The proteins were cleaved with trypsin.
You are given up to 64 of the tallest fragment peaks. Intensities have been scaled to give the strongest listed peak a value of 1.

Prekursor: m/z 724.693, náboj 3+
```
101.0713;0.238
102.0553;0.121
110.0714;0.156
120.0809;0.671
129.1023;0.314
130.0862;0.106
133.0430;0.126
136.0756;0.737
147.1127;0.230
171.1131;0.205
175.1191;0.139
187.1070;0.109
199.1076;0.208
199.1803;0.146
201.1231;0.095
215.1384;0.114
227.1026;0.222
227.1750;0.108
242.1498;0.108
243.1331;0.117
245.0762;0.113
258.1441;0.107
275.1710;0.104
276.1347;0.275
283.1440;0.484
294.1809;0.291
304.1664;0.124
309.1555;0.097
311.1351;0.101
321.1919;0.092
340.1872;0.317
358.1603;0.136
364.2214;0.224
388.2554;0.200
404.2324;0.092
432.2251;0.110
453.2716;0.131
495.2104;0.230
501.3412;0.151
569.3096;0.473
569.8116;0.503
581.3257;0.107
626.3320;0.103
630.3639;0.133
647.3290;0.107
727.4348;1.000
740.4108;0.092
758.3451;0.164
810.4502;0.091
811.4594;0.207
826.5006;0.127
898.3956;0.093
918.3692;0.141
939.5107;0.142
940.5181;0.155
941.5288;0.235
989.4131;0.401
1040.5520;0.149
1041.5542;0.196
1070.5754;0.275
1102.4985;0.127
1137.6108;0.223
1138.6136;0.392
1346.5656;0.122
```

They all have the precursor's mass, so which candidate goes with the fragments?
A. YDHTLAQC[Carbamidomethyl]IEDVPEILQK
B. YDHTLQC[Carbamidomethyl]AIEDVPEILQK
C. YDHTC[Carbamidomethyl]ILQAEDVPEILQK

Best fit: B
For the b and y ions, the match counts are 13 for A, 15 for B and 11 for C.

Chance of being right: 99%
Explained peaks: imm Q = 101.0713, imm E = 102.0553, imm H = 110.0714, y1-H2O = 129.1023, y1-NH3 = 130.0862, imm C(cam) = 133.0430, imm Y = 136.0756, y1 = 147.1127, y2-NH3 = 258.1441, y2 = 275.1710, internal PEI = 340.1872, internal IED = 358.1603, y6++ = 364.2214, y3 = 388.2554, internal PEIL = 453.2716, b8++ = 495.2104, y4 = 501.3412, internal PEILQ = 581.3257, y6 = 727.4348, b6 = 758.3451, y7 = 826.5006, b7 = 918.3692, y8 = 941.5288, b8 = 989.4131, y9 = 1070.5754, b9 = 1102.4985, b11 = 1346.5656